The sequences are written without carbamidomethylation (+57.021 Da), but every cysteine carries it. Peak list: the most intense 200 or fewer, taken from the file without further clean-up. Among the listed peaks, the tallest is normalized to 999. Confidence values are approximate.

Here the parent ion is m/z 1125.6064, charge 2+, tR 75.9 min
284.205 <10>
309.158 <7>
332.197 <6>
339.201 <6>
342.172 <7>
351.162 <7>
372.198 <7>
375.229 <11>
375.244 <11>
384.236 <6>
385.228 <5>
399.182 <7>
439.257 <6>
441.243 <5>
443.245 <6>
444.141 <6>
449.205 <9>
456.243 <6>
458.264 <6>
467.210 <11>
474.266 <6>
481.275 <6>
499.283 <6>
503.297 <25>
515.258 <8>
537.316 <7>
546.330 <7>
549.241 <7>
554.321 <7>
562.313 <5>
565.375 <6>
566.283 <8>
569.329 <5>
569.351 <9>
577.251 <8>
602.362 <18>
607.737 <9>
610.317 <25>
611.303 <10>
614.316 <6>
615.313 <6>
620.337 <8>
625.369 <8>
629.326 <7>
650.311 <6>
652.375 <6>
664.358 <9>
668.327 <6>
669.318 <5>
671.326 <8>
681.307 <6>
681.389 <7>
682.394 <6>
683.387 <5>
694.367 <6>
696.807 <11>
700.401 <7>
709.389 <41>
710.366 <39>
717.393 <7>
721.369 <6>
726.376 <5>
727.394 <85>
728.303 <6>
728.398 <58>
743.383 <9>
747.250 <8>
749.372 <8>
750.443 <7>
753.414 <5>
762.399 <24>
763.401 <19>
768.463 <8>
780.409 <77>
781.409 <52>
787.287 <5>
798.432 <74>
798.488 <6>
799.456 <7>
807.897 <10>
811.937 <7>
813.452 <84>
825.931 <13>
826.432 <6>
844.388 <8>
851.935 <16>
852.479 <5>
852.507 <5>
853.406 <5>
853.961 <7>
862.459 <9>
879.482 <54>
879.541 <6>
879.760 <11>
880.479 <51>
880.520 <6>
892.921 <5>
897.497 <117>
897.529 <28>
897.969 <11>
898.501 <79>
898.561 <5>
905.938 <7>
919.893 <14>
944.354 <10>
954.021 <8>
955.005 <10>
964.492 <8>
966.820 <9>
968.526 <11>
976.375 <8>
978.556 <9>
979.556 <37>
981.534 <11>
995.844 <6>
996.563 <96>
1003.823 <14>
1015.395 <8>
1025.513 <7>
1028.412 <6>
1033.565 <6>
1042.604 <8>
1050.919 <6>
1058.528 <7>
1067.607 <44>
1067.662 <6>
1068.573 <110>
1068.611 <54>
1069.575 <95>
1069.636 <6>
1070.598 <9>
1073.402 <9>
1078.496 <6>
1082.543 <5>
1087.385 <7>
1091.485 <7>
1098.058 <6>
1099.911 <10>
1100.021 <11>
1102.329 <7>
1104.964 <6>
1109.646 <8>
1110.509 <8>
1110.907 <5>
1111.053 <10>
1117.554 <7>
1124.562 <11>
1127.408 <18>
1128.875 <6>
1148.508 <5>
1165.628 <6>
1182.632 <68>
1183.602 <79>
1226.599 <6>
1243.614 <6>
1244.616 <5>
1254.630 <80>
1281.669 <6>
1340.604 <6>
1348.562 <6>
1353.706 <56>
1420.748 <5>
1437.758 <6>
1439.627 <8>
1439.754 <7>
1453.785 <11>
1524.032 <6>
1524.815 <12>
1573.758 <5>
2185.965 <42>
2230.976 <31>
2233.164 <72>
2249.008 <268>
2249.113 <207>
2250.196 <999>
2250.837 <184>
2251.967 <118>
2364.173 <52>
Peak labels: 375.229 = y(3)+ +VTR, 503.297 = y(4)+ +Q, 602.362 = y(5)+ +V, 813.452 = y(7)+ +PN, 1068.573 = y(10)+ +PSA, 1183.602 = y(11)+ +D, 1254.630 = y(12)+ +A, 1353.706 = y(13)+ +V, 762.399 = y(15)++ +AV, 811.937 = y(16)++ +V, 954.021 = y(19)++ +LGN, 727.394 = b(7)+, 798.432 = b(8)+ +A, 897.497 = b(9)+ +V, 996.563 = b(10)+ +V, 1067.607 = b(11)+ +A, 1182.632 = b(12)+ +D, 1437.758 = b(15)+ +PSA, 439.257 = b(4)-H2O+, 610.317 = b(6)-H2O+, 611.303 = b(6)-NH3+, 709.389 = b(7)-H2O+, 710.366 = b(7)-NH3+, 879.482 = b(9)-H2O+, 978.556 = b(10)-H2O+, 2250.196 = parent+, 441.243 = internal NVQV, 728.398 = b(7)+ isotope, 880.479 = b(9)-H2O+ isotope, 898.501 = b(9)+ isotope, 1068.611 = b(11)+ isotope, 1069.575 = y(10)+ isotope
Rank 1: ETLLGNVAVVADPSAPNVQVTR (0.90)
Calculated monoisotopic mass: 2249.2016 Da
Precursor error: -1.5 ppm
Explained intensity: 54%
Source protein: Rho GDP-dissociation inhibitor 1 (arhgdia, A0A8C9X282)
Position in protein: 53-74
Residues whose order the peaks leave open: E1-L3, L4-N6, P13-A15, P16-N17, V20-R22

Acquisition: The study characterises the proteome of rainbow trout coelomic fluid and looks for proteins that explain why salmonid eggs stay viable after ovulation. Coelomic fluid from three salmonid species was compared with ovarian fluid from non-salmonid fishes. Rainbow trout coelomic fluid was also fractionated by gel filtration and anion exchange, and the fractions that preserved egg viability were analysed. Protein digestion was performed with trypsin. For these measurements the instrument was timsTOF Pro.